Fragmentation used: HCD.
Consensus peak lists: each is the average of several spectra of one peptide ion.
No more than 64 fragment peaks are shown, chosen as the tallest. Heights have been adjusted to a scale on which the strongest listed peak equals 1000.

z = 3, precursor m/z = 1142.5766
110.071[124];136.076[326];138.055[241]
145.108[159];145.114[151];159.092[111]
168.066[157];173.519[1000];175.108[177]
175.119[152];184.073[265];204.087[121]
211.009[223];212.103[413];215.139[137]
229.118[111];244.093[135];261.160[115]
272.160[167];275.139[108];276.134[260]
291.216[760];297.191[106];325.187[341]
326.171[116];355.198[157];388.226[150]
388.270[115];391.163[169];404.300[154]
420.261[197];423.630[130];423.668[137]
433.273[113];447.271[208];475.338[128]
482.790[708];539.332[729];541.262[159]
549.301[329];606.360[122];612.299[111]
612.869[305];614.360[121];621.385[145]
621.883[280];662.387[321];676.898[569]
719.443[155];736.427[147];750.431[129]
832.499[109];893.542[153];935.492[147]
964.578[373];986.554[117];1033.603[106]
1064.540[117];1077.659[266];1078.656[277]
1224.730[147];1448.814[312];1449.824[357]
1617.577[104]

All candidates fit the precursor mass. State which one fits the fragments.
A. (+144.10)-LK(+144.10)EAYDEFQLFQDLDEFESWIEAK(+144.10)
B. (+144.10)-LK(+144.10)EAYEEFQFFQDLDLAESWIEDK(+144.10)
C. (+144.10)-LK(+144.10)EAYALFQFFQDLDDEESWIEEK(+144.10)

Candidate C. The b and y ion matches total 3 for A, 4 for B and 16 for C.

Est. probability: 99%
Interpreted peaks:
291.216	y1+
420.261	y2+
549.301	y3+
662.387	y4+
935.492	y6+
1064.540	y7+
893.542	b5+
447.271	b5++
964.578	b6+
482.790	b6++
1077.659	b7+
539.332	b7++
1224.730	b8+
612.869	b8++
676.898	b9++
750.431	b10++
229.118	internal DL
244.093	internal QD
261.160	internal LF
276.134	internal FQ
391.163	internal FQD
136.076	Y immonium
159.092	W immonium
145.108	whole tag
1078.656	b7+ 13C